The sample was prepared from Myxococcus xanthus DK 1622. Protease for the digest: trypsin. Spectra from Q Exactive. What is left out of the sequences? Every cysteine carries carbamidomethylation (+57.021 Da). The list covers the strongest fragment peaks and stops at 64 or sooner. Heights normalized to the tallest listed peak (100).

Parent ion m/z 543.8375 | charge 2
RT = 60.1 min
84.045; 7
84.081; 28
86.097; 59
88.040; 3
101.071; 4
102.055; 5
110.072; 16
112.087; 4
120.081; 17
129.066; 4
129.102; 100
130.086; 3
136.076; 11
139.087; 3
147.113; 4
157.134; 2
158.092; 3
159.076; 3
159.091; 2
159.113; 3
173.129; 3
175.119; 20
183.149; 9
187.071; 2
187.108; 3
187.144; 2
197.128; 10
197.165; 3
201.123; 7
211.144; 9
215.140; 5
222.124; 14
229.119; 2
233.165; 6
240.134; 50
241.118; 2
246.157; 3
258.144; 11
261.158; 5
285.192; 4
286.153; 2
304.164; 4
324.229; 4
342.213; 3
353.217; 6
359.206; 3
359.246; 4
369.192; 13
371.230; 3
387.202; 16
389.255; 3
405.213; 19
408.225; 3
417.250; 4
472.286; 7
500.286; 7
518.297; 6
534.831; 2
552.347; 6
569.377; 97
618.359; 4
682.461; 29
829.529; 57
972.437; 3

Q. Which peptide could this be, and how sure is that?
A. EKFLPLLAR
Conf.: confident
Close rivals: none close

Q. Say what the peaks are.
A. 175.119 (y1), 246.157 (y2), 569.377 (y5), 285.192 (y5++), 682.461 (y6), 829.529 (y7), 258.144 (b2), 405.213 (b3), 518.297 (b4), 158.092 (y1-NH3), 342.213 (y3-NH3), 552.347 (y5-NH3), 240.134 (b2-H2O), 241.118 (b2-NH3), 387.202 (b3-H2O), 500.286 (b4-H2O), 102.055 (a1), 534.831 (parent-H2O++), 183.149 (internal LP-CO), 211.144 (internal LP), 233.165 (internal FL-CO), 261.158 (internal FL), 324.229 (internal LPL), 389.255 (internal KFL), 84.045 (immonium E-H2O), 84.081 (immonium K-NH3), 86.097 (immonium L/I), 112.087 (immonium R-NH3), 120.081 (immonium F)

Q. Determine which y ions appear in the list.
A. y1, y2, y5, y6 and y7.

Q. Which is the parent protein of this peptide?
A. SGNH/GDSL hydrolase family protein (MXAN_0133, Q1DG08), residues 211 to 219.